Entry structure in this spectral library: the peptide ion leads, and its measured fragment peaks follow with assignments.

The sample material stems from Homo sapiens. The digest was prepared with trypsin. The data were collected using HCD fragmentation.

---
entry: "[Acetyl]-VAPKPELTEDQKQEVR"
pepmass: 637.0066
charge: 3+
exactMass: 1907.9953
msms:
  114.092: 133  # a1+
  129.103: 502
  142.087: 148  # b1+
  169.097: 40  # int AP
  175.119: 197  # y1+
  213.124: 177  # b2+
  226.155: 566  # int PK
  227.103: 54  # int PE
  239.151: 46
  240.135: 52
  257.161: 39  # y2-NH3+
  274.188: 999  # y2+
  294.952: 54
  297.192: 131  # int APK
  330.195: 43  # y5++
  340.187: 43  # int PEL
  385.220: 215  # y3-H2O+
  385.713: 365  # y6-NH3++
  394.225: 200  # y6++
  403.232: 111  # y3+
  451.739: 144  # y7++
  452.248: 105  # int PKPE
  491.247: 32
  514.269: 74
  531.290: 449  # y4+
  565.337: 103  # int PKPEL
  566.298: 175  # y14+++
  566.636: 272  # y14+++ isotope
  566.784: 54  # y9++
  589.981: 262  # y15+++
  623.327: 92  # y10++
  631.002: 67  # prec-H2O+++
  659.384: 168  # y5+
  666.384: 73  # int PKPELT
  685.307: 74  # int PELTED
  712.359: 41
  712.860: 56
  727.868: 51
  736.374: 691  # y12++
  747.874: 46
  748.380: 55
  770.427: 42
  787.440: 97  # y6+
  795.427: 59
  800.421: 74  # y13++
  800.930: 80  # y13++ isotope
  818.413: 78  # b14++
  818.924: 106
  848.948: 336  # y14++
  866.462: 46
  884.465: 90  # y15++
  902.471: 125  # y7+
  910.454: 122
  981.492: 51
  1031.510: 41  # y8+
  1032.519: 44  # y8+ isotope
  1038.515: 59
  1109.546: 61
  1110.564: 40
  1122.572: 215  # b10+
  1132.557: 54  # y9+
  1198.558: 44
  1471.749: 24  # y12+
  1472.728: 37
Estimated confidence: secure

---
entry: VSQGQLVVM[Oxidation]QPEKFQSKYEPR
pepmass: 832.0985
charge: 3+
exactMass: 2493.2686
msms:
  101.071: 540  # imm. Q
  105.066: 95
  110.072: 353
  120.081: 194  # imm. F
  129.066: 124
  129.102: 613
  130.087: 88
  136.076: 381  # imm. Y
  141.102: 93
  147.113: 178
  155.081: 122
  159.113: 131  # a2+
  169.060: 122
  169.097: 88  # b2-H2O+
  171.113: 137
  175.119: 493  # y1+
  181.061: 114
  185.165: 124  # int LV-CO
  186.088: 342  # int QG
  187.107: 93  # b2+
  199.108: 102  # int PE-CO
  201.124: 108
  212.104: 96
  213.159: 134  # int LV
  216.098: 233  # int SQ
  226.119: 109  # int QP
  227.101: 104  # int PE
  244.094: 87
  247.110: 102  # int VM[Oxidation]
  272.171: 999  # y2+
  273.118: 132  # int SQG
  276.101: 127  # int M[Oxidation]Q
  288.203: 149
  289.161: 95
  297.119: 301
  297.155: 114  # b3-H2O+
  299.171: 228  # int GQL
  314.145: 108  # int QGQ
  355.199: 92  # int PEK
  375.168: 92  # int VM[Oxidation]Q
  410.200: 116
  564.277: 155  # y4+
  692.371: 97  # y5+
  704.863: 309  # y11++
  759.891: 102  # y12-H2O++
  760.383: 251  # y12-NH3++
  779.405: 245  # y6+
  810.419: 138
  810.911: 101
  842.411: 177  # y13++
  859.945: 190  # y14-CH4SO++
  891.944: 156  # y14++
  907.466: 170  # y7+
  909.487: 152
  941.481: 164  # y15++
  966.030: 88
  966.533: 114
  998.028: 116  # y16++
  1054.530: 287  # y8+
  1109.486: 148
  1113.456: 145
  1137.551: 92
  1182.629: 132  # y9+
  1408.723: 451  # y11+
Estimated confidence: secure

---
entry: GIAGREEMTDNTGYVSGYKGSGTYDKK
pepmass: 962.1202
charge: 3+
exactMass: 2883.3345
msms:
  129.102: 999  # y1-H2O+
  130.086: 194  # y1-NH3+
  136.075: 596  # imm. Y
  143.118: 158  # a2+
  147.112: 437  # y1+
  171.113: 51  # b2+
  204.086: 53
  216.098: 103  # int NT
  226.117: 131
  257.196: 127  # y2-H2O+
  275.207: 861  # y2+
  390.234: 50  # y3+
  602.299: 100  # y11++
  629.270: 54  # b12-H2O++
  645.819: 296  # y12++
  657.786: 155  # b13-H2O++
  658.294: 178  # b13-NH3++
  666.791: 142  # b13++
  695.355: 205  # y13++
  709.314: 121
  713.351: 133  # b7+
  726.308: 51
  734.321: 132
  739.813: 135  # b14-NH3++
  748.321: 141  # b14++
  776.880: 94  # y14++
  798.391: 98  # y7+
  837.397: 114  # y8-H2O+
  841.860: 56
  844.385: 142  # b8+
  855.415: 502  # y8+
  862.075: 56
  862.409: 119
  867.756: 449
  912.935: 167  # y17++
  919.409: 145
  945.435: 103  # b9+
  950.106: 51
  950.437: 159
  956.115: 498  # prec-H2O+++
  983.512: 173  # y9+
  984.502: 94
  1016.424: 86
  1060.466: 370  # b10+
  1087.500: 75  # b21++
  1087.982: 53
  1144.504: 124
  1146.547: 104
  1174.494: 114  # b11+
  1203.600: 219  # y11+
  1275.545: 112  # b12+
  1290.624: 521  # y12+
  1297.043: 118  # b25-NH3++
  1297.561: 53
  1305.582: 584  # b25++
  1332.589: 286  # b13+
  1333.575: 117
  1369.618: 201  # b26++
  1389.700: 199  # y13+
  1495.641: 208  # b14+
  1496.625: 128
  1594.716: 180  # b15+
  1595.682: 138
  1681.708: 96
Estimated confidence: secure